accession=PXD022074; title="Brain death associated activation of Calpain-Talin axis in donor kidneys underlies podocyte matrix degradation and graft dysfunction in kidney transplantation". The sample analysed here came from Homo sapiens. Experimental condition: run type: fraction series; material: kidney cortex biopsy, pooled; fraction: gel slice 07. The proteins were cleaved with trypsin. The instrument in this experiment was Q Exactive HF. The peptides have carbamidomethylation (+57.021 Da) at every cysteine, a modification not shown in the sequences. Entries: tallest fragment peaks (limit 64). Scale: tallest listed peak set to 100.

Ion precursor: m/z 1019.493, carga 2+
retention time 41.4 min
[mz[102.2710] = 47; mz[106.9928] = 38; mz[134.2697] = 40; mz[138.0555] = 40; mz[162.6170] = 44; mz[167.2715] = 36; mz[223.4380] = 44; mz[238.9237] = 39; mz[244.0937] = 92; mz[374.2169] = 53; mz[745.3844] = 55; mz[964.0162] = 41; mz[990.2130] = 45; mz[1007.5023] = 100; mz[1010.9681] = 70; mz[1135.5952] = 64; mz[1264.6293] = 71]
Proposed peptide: DQTEATQEKYVLEEAQR
Match probability: 90%
Calculated monoisotopic mass: 2036.9651 Da
Explained intensity: 55%
Bond coverage: 6 of 16
Protein: Oxysterol-binding protein-related protein 8 (OSBPL8, Q9BZF1)
Location: 698-714
Protein's organism: Homo sapiens
Neutral mass: 2036.971 Da
Order not shown by the fragments: D1-Q2, T3-Q7, Y10-V11, L12-E14, A15-R17
Identified fragments: 244.0937 b2, 374.2169 y3, 745.3844 y6, 1007.5023 y8, 1010.9681 p-NH3^2+, 1135.5952 y9, 1264.6293 y10